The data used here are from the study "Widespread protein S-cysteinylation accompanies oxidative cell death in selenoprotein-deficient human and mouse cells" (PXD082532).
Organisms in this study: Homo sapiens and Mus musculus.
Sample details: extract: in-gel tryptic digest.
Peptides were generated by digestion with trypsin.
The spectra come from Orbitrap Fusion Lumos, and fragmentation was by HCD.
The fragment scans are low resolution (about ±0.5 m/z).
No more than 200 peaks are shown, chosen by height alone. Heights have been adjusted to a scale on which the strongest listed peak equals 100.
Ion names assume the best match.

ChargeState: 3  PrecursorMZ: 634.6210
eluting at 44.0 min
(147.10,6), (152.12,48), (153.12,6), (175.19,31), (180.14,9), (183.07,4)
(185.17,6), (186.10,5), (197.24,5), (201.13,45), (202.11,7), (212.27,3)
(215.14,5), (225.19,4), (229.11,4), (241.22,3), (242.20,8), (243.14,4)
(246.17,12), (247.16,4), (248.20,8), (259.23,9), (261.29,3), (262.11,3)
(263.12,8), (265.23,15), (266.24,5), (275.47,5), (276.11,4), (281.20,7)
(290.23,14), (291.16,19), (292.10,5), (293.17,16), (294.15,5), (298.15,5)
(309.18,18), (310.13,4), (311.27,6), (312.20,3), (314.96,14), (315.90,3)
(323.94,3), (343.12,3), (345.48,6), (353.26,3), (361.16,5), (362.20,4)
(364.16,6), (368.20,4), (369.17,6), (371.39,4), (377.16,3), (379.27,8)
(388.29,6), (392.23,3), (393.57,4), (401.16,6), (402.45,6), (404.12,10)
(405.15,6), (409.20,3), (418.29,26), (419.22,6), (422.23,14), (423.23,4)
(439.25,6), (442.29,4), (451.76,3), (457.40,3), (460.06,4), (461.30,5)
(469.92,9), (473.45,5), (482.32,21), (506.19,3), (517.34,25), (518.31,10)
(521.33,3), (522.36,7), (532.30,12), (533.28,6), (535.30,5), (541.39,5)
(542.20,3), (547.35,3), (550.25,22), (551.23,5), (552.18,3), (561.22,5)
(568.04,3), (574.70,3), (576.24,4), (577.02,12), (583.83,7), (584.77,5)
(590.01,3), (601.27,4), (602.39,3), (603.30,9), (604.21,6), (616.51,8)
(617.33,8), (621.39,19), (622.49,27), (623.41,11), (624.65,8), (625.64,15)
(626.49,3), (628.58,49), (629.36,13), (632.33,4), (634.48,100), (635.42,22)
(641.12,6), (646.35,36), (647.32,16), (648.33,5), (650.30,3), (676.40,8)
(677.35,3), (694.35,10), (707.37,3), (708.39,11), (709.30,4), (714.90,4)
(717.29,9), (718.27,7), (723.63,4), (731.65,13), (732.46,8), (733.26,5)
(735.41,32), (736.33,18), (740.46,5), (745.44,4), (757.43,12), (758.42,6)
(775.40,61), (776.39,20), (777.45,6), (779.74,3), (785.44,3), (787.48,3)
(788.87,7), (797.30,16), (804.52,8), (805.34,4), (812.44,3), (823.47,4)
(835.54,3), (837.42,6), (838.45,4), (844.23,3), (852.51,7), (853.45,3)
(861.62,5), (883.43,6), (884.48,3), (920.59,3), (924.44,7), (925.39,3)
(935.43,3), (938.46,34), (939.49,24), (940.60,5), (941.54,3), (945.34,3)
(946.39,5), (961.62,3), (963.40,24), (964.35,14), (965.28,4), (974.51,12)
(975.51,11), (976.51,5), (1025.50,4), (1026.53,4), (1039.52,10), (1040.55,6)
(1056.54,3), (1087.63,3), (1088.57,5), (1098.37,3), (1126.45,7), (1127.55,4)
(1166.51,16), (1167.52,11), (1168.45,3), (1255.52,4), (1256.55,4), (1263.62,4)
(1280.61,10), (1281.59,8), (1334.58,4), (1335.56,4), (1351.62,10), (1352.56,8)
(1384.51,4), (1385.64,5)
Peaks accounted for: 175.19 (y1) | 290.23 (y2) | 418.29 (y3) | 419.22 (y3 isotope) | 469.92 (y7++) | 517.34 (y4) | 518.31 (y4 isotope) | 583.83 (y8++) | 646.35 (y5) | 647.32 (y5 isotope) | 676.40 (y10++) | 708.39 (a6) | 740.46 (y11++) | 757.43 (y6-H2O) | 775.40 (y6) | 776.39 (y6 isotope) | 861.62 (y13++) | 938.46 (y7) | 939.49 (y7 isotope) | 946.39 (b7-H2O) | 1166.51 (y8) | 1167.52 (y8 isotope) | 1256.55 (b9) | 1280.61 (y9) | 1281.59 (y9 isotope) | 1351.62 (y10) | 1352.56 (y10 isotope) | 1385.64 (b10)
Possible peptides: {"[+43.0058]-HELQANC[+125.0477]YEEVKDR": "toss-up, 55%"}